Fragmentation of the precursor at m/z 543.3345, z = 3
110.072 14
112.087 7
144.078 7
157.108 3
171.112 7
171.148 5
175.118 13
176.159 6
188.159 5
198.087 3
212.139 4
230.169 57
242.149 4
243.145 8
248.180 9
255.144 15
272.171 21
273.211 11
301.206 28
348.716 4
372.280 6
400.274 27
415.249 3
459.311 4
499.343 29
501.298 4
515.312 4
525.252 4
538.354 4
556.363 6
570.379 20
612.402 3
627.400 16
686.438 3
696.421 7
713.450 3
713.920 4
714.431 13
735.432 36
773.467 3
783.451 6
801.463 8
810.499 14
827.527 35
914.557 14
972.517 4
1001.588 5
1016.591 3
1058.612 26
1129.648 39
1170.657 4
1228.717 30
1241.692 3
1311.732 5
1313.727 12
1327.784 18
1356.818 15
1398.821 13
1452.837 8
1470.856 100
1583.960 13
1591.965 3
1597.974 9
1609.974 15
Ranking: {"(tmt)-AVVAGSSPTK(tmt)PR": "99%"}
PTMs: a TMT 6/10/11-plex tag on the N-terminus and a TMT 6/10/11-plex tag on K10
Formula: C66[13C]8H128N18[15N]2O20
Monoisotopic mass: 1626.9823 Da
Matched intensity: 62%
Bonds covered: 9 of 11
Source protein: E3 ubiquitin-protein ligase UBR4 (NEMVEDRAFT_v1g183554, A7RYW5)
Protein positions: 350-361
Precursor neutral mass: 1626.982 Da
Residues whose order the peaks leave open: P8-K10
Interpreted peaks: cleaved tag 230.169 | y9 1129.648 | y5 827.527 | y10 1228.717 | b3 499.343 | b1 301.206 | b2 400.274 | y8 1058.612 | y2 272.171 | b4 570.379 | y11 1327.784 | b5 627.400 | b10 1356.818 | y2-NH3 255.144 | y5-NH3 810.499 | y6 914.557 | y1 175.118 | b6 714.431 | a1 273.211 | b7 801.463 | internal VA 171.112 | b6-H2O 696.421 | imm. R-NH3 112.087 | internal PTK(tmt) 556.363 | a2 372.280 | b7-H2O 783.451 | y7 1001.588 | y7++ 501.298 | internal PTK(tmt)-H2O 538.354 | internal TK(tmt) 459.311 | y4-NH3 713.450 | a6 686.438 | y1-H2O 157.108 | y3-NH3 612.402 | a7 773.467

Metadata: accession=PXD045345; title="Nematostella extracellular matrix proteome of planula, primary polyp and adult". Sample organism: Nematostella vectensis. Sample details: material: decellularized mesoglea (extracellular matrix). The protease used was trypsin. Source instrument: Q Exactive.